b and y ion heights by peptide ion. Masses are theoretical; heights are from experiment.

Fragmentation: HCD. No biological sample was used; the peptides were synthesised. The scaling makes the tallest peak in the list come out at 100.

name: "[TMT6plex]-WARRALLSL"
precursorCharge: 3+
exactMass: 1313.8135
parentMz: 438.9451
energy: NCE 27
mz_array: [132.102, 219.134, 400.248, 548.851, 592.367]
intensity_array: [83, 100, 33, 33, 33]
label: ["y1", "y2", "b4^2+", "b7^2+", "b8^2+"]

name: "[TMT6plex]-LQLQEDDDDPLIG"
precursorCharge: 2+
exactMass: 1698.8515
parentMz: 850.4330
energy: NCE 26
mz_array: [189.123, 343.254, 399.260, 471.313, 584.397, 712.456, 841.498, 956.525, 1071.552, 1186.579, 1301.606, 1511.743]
intensity_array: [9, 2, 15, 7, 13, 22, 15, 7, 4, 9, 100, 31]
label: ["y2", "b1", "y4", "b2", "b3", "b4", "b5", "b6", "b7", "b8", "b9", "b11"]

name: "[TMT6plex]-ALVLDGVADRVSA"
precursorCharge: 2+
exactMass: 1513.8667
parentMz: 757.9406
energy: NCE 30
mz_array: [177.087, 301.207, 414.291, 432.257, 513.360, 620.367, 626.444, 669.901, 713.417, 741.471, 774.410, 798.492, 889.437, 897.561, 1002.521, 1083.625, 1101.590, 1214.674]
intensity_array: [4, 26, 66, 28, 32, 19, 20, 8, 22, 84, 100, 6, 27, 10, 22, 13, 5, 11]
label: ["y2", "b1", "b2", "y4", "b3", "b10^2+", "b4", "b11^2+", "b12^2+", "b5", "y8", "b6", "y9", "b7", "y10", "b9", "y11", "y12"]

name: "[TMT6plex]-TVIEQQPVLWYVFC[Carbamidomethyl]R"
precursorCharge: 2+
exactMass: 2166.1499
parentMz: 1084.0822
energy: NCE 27
mz_array: [175.119, 331.218, 335.150, 430.286, 482.218, 543.370, 581.286, 672.413, 744.350, 800.472, 928.530, 930.429, 1043.513, 1124.651, 1237.735, 1239.634, 1367.693, 1423.815, 1495.751, 1624.794, 1737.878, 1836.947]
intensity_array: [15, 32, 7, 53, 18, 57, 15, 56, 22, 42, 100, 25, 16, 16, 16, 61, 18, 9, 14, 11, 7, 6]
label: ["y1", "b1", "y2", "b2", "y3", "b3", "y4", "b4", "y5", "b5", "b6", "y6", "y7", "b8", "b9", "y9", "y10", "b10", "y11", "y12", "y13", "y14"]

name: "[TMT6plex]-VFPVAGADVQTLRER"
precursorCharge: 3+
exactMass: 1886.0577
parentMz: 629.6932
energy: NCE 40
mz_array: [175.119, 304.162, 329.239, 337.701, 401.730, 451.264, 460.263, 476.307, 508.778, 544.296, 572.807, 573.360, 608.326, 672.428, 674.394, 706.386, 743.465, 779.920, 800.487, 802.453, 856.980, 871.524, 901.521, 986.551, 1016.548, 1144.607, 1215.644, 1411.765]
intensity_array: [49, 9, 65, 4, 6, 74, 2, 100, 4, 2, 3, 7, 8, 28, 5, 26, 8, 13, 8, 4, 2, 2, 5, 14, 2, 2, 3, 1]
label: ["y1", "y2", "b1", "y5^2+", "y6^2+", "y7^2+", "y3", "b2", "y8^2+", "y9^2+", "y10^2+", "b3", "y11^2+", "b4", "y5", "y13^2+", "b5", "y14^2+", "b6", "y6", "b14^2+", "b7", "y7", "b8", "y8", "y10", "y11", "y13"]

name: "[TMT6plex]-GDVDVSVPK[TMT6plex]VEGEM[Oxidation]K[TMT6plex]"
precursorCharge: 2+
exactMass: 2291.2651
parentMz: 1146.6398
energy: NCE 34
mz_array: [287.192, 376.276, 402.219, 501.287, 523.311, 616.314, 678.400, 696.402, 709.375, 715.382, 727.935, 745.936, 789.452, 792.456, 802.414, 820.967, 838.418, 838.987, 885.488, 896.500, 901.483, 937.486, 946.034, 1355.793, 1391.797, 1454.862, 1577.897, 1583.905, 1676.966, 1769.969]
intensity_array: [2, 16, 42, 12, 7, 100, 7, 19, 13, 30, 3, 3, 5, 15, 56, 2, 6, 16, 11, 2, 52, 6, 7, 4, 18, 4, 2, 3, 2, 2]
label: ["b1", "y1", "b2", "b3", "y2", "b4", "b9^2+", "y8^2+", "y4", "b5", "b10^2+", "y9^2+", "y10^2+", "b11^2+", "b6", "b12^2+", "y5", "y11^2+", "b13^2+", "y12^2+", "b7", "y6", "y13^2+", "b9", "y8", "b10", "y10", "b11", "y11", "b13"]